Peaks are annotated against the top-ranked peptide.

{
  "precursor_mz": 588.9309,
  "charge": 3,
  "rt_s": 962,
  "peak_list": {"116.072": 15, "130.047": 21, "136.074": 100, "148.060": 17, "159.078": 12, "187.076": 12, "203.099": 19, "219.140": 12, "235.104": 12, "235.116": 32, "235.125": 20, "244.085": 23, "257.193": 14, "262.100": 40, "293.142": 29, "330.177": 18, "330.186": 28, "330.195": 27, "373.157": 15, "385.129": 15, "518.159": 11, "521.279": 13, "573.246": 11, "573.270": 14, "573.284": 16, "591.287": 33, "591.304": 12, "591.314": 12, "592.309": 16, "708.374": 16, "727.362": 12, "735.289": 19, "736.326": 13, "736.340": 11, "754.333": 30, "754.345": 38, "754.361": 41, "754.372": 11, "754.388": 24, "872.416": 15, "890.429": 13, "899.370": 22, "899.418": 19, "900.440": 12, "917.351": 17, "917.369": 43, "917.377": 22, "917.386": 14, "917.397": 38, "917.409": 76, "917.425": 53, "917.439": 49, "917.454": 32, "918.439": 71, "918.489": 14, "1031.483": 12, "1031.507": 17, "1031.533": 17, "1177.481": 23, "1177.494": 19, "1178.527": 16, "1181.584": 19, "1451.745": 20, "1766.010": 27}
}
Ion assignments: 262.100 -> y2 +DQ, 735.289 -> y7, 235.116 -> b2 +HP, 591.287 -> b5 +INE, 754.345 -> b6 +Y, 917.409 -> b7 +Y, 130.047 -> y1-NH3, 244.085 -> y2-H2O, 330.195 -> b3-H2O, 573.284 -> b5-H2O, 736.340 -> b6-H2O, 899.418 -> b7-H2O, 136.074 -> Y immonium
Plausible peptides:
* HPINEYYIADASEDQ (90%)
Calculated mass: 1763.7639 Da
Precursor error: +4.0 ppm
Explained intensity: 30%
Bond coverage: 6 of 14
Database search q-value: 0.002
Protein's organism: Homo sapiens
Observed mass: 1763.771 Da

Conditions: organism=Homo sapiens. Conditions of this sample: run type: fraction series; strain: IHW09031; material: HLA-homozygous B lymphoblastoid cells; medium: RPMI with 15% fetal bovine serum and sodium pyruvate; extract: HLA-DQ-bound peptides (SPVL3 antibody affinity eluate); fraction: RP-HPLC fraction 20. No digest: the peptides were measured without adding a protease. The data come from TripleTOF 5600.